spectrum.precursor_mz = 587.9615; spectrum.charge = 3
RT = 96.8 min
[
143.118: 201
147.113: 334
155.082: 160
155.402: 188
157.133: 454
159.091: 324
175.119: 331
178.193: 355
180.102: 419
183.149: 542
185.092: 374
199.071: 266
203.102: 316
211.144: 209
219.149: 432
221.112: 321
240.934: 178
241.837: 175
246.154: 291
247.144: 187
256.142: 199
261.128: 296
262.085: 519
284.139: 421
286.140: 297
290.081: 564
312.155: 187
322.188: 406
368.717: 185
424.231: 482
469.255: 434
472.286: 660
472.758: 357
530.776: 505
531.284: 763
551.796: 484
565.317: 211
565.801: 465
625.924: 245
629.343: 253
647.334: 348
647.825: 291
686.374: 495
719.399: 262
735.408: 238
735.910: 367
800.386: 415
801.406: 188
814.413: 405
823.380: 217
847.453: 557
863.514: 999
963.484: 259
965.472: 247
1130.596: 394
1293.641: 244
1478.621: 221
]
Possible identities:
#1 AIHFIHQPWYFTTT	confident, 99%
PTMs: none; Theoretical neutral mass: 1760.8675 Da; Matched intensity: 27%; Backbone bonds with an ion: 8 of 13; Protein match: Retinaldehyde-binding protein 1 (RLBP1, P12271); Position in protein: 237-250; Organism: Homo sapiens; Stretches of unproven order: A1-H3, I5-H6, F11-T12
Fragment assignments:
mz,ion
221.112,y_2
322.188,b_3
469.255,b_4
719.399,b_6
847.453,b_7
424.231,b_7++
472.758,b_8++
1130.596,b_9
565.801,b_9++
1293.641,b_10
647.334,b_10++
203.102,y_2-H2O
157.133,a_2
159.091,imm W

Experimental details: The analysed material came from Homo sapiens. Digestion was done with trypsin. Analysis was carried out on Orbitrap Fusion Lumos.